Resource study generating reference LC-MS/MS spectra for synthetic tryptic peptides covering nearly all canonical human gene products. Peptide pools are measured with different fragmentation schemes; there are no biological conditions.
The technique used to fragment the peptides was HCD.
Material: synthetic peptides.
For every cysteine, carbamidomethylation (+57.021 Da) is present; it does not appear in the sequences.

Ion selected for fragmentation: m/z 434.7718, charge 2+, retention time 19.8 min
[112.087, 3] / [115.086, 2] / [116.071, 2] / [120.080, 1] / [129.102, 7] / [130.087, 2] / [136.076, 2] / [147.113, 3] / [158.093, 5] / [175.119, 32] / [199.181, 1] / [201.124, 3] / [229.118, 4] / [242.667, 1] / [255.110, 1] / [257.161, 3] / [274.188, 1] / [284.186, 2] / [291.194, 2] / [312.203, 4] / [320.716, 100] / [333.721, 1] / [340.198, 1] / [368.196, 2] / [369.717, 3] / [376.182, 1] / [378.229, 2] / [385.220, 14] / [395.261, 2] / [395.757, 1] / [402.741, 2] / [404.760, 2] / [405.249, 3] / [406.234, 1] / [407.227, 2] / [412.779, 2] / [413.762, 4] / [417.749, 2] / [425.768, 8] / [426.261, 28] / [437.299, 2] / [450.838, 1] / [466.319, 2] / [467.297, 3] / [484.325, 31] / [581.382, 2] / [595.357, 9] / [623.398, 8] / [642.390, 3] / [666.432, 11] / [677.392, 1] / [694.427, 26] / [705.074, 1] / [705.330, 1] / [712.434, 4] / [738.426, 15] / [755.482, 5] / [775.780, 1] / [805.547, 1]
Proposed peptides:
1. LDRPLVR (prob. 0.98)
Mods: none; Molecular formula: C38H69N13O10; Calculated mass: 867.5290 Da; Mass error: +0.0 ppm; Explained intensity: 81%; Bonds covered: 5 of 6; Precursor neutral mass: 867.529 Da
Peak assignments: 175.119 (y1), 274.188 (y2), 484.325 (y4), 242.667 (y4^2), 320.716 (y5^2), 378.229 (y6^2), 229.118 (b2), 385.220 (b3), 595.357 (b5), 694.427 (b6), 158.093 (y1-17), 257.161 (y2-17), 467.297 (y4-17), 623.398 (y5-17), 312.203 (y5-17^2), 738.426 (y6-17), 369.717 (y6-17^2), 368.196 (b3-17), 677.392 (b6-17), 201.124 (a2), 666.432 (a6), 425.768 (precursor-18^2), 426.261 (precursor-17^2), 112.087 (imm R-17)